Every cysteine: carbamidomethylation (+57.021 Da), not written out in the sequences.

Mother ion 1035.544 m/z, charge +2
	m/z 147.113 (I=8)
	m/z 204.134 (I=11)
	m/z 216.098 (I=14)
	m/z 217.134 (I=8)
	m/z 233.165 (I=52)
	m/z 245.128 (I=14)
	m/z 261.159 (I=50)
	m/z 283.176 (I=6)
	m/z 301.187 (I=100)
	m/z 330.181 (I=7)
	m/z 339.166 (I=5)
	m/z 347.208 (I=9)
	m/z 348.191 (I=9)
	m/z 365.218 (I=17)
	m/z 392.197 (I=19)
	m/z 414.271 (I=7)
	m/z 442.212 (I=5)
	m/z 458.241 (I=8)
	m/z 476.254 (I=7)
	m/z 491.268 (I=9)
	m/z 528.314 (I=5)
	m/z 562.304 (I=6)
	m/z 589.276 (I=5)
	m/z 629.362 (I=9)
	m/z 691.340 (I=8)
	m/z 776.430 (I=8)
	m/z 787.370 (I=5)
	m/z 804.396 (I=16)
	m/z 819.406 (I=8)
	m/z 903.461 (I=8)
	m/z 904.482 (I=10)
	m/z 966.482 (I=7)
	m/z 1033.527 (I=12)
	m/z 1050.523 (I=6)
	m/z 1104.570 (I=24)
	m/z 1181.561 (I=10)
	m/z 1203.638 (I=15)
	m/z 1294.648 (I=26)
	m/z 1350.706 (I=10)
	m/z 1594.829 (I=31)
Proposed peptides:
* FLSQPFFVAEQFTNIPGK - very high
Modified residues: none; Elemental formula: C100H144N22O26; Monoisotopic mass: 2069.0622 Da; Explained intensity: 83%; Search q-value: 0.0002; From protein: ATP synthase subunit beta (atpD, Q0RDB4); Location: 419-436; Taxon: Frankia alni; Observed mass: 2069.073 Da; Residues whose order the peaks leave open: F1-L2, P5-F6
Assignments:
ion	m/z
y1	147.113
y2	204.134
y3	301.187
y4	414.271
y5	528.314
y6	629.362
y7	776.430
y8	904.482
y9	1033.527
y10	1104.570
y11	1203.638
y12	1350.706
y14	1594.829
b2	261.159
b3	348.191
b4	476.254
b11	1294.648
y3-H2O	283.176
b3-H2O	330.181
b4-H2O	458.241
a2	233.165
internal SQ	216.098
internal PF-CO	217.134
internal PF	245.128
internal PFF	392.197
internal PFFV	491.268
internal PFFVA	562.304
internal PFFVAE	691.340

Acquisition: Taxon: Frankia alni. Pellets lysed in LDS buffer with bead-beating, short SDS-PAGE, single-band in-gel reduction, iodoacetamide alkylation and trypsin digestion. NanoLC C18 60 min gradient on a Q Exactive HF, Top20 data-dependent acquisition, spectral counting. Sample conditions: strain: ACN14a. Proteins were subjected to digestion with trypsin. The measurements were made on Q Exactive HF.